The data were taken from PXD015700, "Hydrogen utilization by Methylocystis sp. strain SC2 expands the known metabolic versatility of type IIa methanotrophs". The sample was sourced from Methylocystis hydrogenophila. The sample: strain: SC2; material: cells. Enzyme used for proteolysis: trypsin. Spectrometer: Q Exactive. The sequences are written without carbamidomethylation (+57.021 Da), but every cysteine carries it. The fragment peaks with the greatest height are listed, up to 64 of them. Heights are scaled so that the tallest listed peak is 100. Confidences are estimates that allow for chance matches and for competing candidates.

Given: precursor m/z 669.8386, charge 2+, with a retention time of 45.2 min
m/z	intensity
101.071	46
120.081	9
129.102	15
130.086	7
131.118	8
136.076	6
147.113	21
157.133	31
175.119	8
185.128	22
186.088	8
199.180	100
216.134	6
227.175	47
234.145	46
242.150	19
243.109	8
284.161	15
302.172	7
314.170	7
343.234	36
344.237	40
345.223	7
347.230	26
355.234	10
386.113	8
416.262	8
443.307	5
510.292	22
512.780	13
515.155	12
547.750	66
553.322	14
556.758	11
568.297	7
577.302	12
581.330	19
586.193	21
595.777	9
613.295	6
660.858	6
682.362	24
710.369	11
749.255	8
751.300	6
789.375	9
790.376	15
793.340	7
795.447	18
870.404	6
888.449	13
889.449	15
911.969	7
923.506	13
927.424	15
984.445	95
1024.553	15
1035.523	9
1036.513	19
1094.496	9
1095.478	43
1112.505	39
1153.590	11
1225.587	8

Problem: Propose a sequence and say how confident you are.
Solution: ILQGGCEAYLSK
Certainty: very strong, 99%

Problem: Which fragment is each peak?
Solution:
immonium Q 101.071
y1-H2O 129.102
y1-NH3 130.086
immonium Y 136.076
y1 147.113
int. QG 186.088
a2 199.180
y2-H2O 216.134
b2 227.175
y2 234.145
int. LQ 242.150
int. QGG 243.109
y3 347.230
b3 355.234
y4 510.292
y10-H2O 2+ 547.750
y10 2+ 556.758
y5 581.330
y11 2+ 613.295
y6 710.369
y7 870.404
y8 927.424
y9 984.445
y10-H2O 1094.496
y10-NH3 1095.478
y10 1112.505
y11 1225.587

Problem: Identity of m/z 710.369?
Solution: The ion at m/z 710.369 is y6, corresponding to the last 6 residues (EAYLSK), charge 1+.